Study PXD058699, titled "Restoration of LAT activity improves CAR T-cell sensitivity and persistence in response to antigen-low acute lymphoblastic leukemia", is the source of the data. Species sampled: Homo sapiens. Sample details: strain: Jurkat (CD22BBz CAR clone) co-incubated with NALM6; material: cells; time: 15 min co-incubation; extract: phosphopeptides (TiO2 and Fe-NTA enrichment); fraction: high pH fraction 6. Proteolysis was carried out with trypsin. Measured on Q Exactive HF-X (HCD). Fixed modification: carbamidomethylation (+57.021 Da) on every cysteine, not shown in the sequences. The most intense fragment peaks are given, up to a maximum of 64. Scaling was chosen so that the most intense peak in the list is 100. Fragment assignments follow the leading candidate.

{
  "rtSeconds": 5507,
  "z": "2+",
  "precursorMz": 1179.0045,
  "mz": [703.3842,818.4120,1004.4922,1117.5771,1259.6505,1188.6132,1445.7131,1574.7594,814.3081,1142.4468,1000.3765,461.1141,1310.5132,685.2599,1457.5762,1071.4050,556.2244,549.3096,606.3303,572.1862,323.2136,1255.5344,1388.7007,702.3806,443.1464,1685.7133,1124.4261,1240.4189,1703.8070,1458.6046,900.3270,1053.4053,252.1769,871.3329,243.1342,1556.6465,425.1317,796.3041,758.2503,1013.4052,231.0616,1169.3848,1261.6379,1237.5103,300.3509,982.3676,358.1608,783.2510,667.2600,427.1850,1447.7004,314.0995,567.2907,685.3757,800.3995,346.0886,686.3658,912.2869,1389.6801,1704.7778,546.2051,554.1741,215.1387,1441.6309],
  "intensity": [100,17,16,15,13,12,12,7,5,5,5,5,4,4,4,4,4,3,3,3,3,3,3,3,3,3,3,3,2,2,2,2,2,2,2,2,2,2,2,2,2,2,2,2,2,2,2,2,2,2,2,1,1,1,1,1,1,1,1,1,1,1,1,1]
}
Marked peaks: 215.1387 a2; 243.1342 b2; 252.1769 y2; 323.2136 y3; 358.1608 b3; 427.1850 b4-H3PO4; 549.3096 y5; 556.2244 b5-H3PO4; 606.3303 y6; 685.3757 y7-H2O; 703.3842 y7; 783.2510 b6; 800.3995 y8-H2O; 814.3081 b7-H3PO4; 818.4120 y8; 871.3329 b8-H3PO4; 912.2869 b7; 1000.3765 b9-H3PO4; 1004.4922 y9; 1071.4050 b10-H3PO4; 1117.5771 y10; 1142.4468 b11-H3PO4; 1169.3848 b10; 1188.6132 y11; 1240.4189 b11; 1255.5344 b12-H3PO4; 1259.6505 y12; 1388.7007 y13; 1445.7131 y14; 1556.6465 b14-H3PO4; 1574.7594 y15; 1703.8070 y16
Shortlist:
- LEDS[+79.9663]EEEGEAALWDPGPEAAR[+6.0201] - 99%
Mods: phosphorylation on S4 and a heavy SILAC label on R21 | Elemental formula: C90[13C]6H144N25O42P | Precursor error: +4.4 ppm | Matched intensity: 79% | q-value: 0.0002 | Species: Homo sapiens | Precursor neutral mass: 2355.994 Da | Order not fixed by the main ion series: L1-E2, S4-E5, P17-E18, A20-R21